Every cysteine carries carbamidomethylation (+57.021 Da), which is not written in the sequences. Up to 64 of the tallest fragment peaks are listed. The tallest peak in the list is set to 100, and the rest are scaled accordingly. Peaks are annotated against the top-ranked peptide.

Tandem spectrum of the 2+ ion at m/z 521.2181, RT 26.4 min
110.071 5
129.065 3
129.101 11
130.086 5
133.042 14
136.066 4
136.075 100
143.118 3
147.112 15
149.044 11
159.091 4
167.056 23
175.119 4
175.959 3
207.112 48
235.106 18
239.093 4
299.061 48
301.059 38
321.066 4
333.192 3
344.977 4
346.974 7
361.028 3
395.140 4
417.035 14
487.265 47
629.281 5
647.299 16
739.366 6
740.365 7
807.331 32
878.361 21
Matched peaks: 147.112 y1 +K; 333.192 y2 +W; 487.265 y4 +PG; 647.299 y5 +C; 807.331 y6 +C; 878.361 y7 +A; 235.106 b2 +YA; 395.140 b3 +C; 129.101 y1-18; 130.086 y1-17; 207.112 a2; 321.066 CC internal; 133.042 imm C(cam); 136.075 imm Y; 159.091 imm W
Call: YACCPGWK
Posterior probability: 99%
Not ruled out: -
Modifications: only the fixed ones
Mass error: +0.8 ppm
Share of listed intensity explained: 64%
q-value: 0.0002

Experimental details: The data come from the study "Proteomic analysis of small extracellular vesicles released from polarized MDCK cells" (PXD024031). Sample: Canis lupus familiaris. Sample conditions: strain: MDCK; material: small extracellular vesicles (100,000 g pellet) from conditioned medium; medium: culture medium without fetal bovine serum. The proteins were cleaved with trypsin. MS/MS acquired on Q Exactive.